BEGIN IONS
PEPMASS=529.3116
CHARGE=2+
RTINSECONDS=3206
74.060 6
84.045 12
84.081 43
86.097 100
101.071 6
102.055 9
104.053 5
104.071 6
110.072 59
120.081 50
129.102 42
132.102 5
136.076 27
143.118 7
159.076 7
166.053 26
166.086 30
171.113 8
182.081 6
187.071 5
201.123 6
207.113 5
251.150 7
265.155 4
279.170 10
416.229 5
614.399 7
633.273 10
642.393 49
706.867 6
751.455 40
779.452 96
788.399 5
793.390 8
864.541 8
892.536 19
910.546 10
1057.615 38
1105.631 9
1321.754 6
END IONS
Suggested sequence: SARTLIHLF [confident]
Modified residues: none
Elemental formula: C49H80N14O12
Precursor error: +0.6 ppm
Share of listed intensity explained: 66%
Bonds covered: 6 of 8
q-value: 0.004
Neutral mass: 1056.609 Da
Order not shown by the fragments: S1-A2, R3-T4
Fragment ions: imm(T) = 74.060; imm(L/I) = 86.097; imm(H) = 110.072; imm(F) = 120.081; b2 = 159.076; y1 = 166.086; int IH = 251.150; b5²⁺ = 265.155; y2 = 279.170; b4 = 416.229; a6 = 614.399; b6 = 642.393; a7 = 751.455; b7 = 779.452; a8 = 864.541; b8 = 892.536; p = 1057.615

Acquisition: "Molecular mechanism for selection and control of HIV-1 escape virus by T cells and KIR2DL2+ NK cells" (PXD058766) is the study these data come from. The study's record names Homo sapiens and Human immunodeficiency virus 1. Sample conditions: strain: CD4.221-C*12:02; material: B lymphoblastoid cells; treatment: HIV-1 NL4-3 PolV472A infection; genotype: virus Pol V472A mutant; time: 3 days post infection; extract: HLA class I peptides (W6/32 immunoprecipitation); fraction: even fraction pool. No protease digestion was performed before the peptides were measured. The peptides were measured on Q Exactive HF.